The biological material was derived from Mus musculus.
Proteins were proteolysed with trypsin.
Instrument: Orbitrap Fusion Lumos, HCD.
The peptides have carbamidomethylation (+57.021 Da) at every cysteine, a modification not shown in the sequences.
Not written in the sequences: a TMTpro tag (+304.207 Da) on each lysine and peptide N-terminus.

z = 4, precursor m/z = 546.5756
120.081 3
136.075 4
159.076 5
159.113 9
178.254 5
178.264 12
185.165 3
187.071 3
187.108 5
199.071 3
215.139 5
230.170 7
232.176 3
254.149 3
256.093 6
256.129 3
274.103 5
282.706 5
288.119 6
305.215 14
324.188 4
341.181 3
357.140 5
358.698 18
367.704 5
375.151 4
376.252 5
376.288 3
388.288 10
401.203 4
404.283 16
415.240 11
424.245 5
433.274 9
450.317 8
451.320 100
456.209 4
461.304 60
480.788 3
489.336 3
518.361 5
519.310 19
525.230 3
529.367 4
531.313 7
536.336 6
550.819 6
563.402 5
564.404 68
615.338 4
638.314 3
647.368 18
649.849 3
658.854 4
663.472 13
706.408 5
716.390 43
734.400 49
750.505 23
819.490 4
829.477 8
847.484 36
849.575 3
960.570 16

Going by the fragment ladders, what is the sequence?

The precursor, m/z 546.5756 with charge state 4+, has neutral mass 2182.273 Da.

In the y series, reading runs from the C-terminus and begins at water plus a proton (19.018):
y1 451.320: +432.302 = K(+304.21)
y2 564.404: +113.084 = L/I
y3 663.472: +99.068 = V
y4 750.505: +87.033 = S
y5 849.575: +99.070 = V
Beyond the last y ion, up to the whole peptide (MH+): 1333.71 = an unread stretch

b series, read from the N-terminus, starting from a proton (1.007):
b1 404.283: +403.276 = V with the terminal +304.21
b2 519.310: +115.027 = D
b3 647.368: +128.058 = Q
b4 734.400: +87.032 = S
b5 847.484: +113.084 = L/I
b6 960.570: +113.086 = L/I

b 960.570 plus y 849.575 differs from the neutral mass plus two protons by 374.14 = an unread stretch

What the steps support is VDQSLL[374.14]VSVLK; they leave the rest open. L is written for L/I.

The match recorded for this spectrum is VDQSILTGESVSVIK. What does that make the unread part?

374.14: TGES, 374.144 by calculation
Whole peptide: calculated 2182.271 Da, measured 2182.273.

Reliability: very high
Peak labels: [(159.076, "internal-TG"), (159.113, "internal-SV-CO"), (187.071, "internal-GE"), (187.108, "internal-SV"), (215.139, "internal-LT"), (256.093, "internal-GES-H2O"), (274.103, "internal-GES"), (282.706, "y2^2"), (288.119, "internal-TGE"), (305.215, "whole tag"), (375.151, "internal-TGES"), (376.288, "a1"), (401.203, "internal-LTGE"), (404.283, "b1"), (451.320, "y1"), (519.310, "b2"), (564.404, "y2"), (647.368, "b3"), (663.472, "y3"), (706.408, "a4"), (716.390, "b4-H2O"), (734.400, "b4"), (750.505, "y4"), (819.490, "a5"), (829.477, "b5-H2O"), (847.484, "b5"), (849.575, "y5"), (960.570, "b6")]